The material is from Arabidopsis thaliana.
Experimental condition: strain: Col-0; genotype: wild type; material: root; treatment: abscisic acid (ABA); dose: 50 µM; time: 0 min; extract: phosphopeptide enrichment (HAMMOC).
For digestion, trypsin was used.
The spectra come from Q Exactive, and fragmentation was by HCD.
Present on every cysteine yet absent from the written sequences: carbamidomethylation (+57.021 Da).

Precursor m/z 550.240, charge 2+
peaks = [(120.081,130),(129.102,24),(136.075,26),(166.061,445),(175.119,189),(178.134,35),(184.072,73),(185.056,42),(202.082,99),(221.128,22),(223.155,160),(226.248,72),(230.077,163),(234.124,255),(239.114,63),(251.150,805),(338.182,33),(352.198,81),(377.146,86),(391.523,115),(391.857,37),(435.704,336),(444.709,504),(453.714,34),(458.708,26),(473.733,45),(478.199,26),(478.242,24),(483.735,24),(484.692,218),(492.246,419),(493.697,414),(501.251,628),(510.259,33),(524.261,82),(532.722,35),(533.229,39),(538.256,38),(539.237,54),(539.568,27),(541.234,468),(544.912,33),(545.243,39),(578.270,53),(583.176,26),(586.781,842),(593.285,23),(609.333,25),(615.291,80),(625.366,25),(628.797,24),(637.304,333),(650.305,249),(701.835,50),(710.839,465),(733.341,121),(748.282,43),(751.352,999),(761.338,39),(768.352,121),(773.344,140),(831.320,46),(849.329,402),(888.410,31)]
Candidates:
1) LHTGS(+79.97)WYR | 50%
2) IHTGS(+79.97)WYR | 50%
Leucine and isoleucine cannot be told apart here.
Fragment ions under the best match: 751.352 is y6-98; 251.150 is b2; 501.251 is parent-98^2; 444.709 is y7-98^2; 541.234 is parent-18^2; 493.697 is y7^2; 849.329 is y6; 650.305 is y5-98; 484.692 is y7-18^2; 175.119 is y1; 223.155 is a2; 524.261 is y3; 352.198 is b3; 239.114 is internal HT; 831.320 is y6-18; 748.282 is y5; 338.182 is y2; 888.410 is y7-98; 136.075 is imm Y; 478.242 is b5-98; 593.285 is y4-98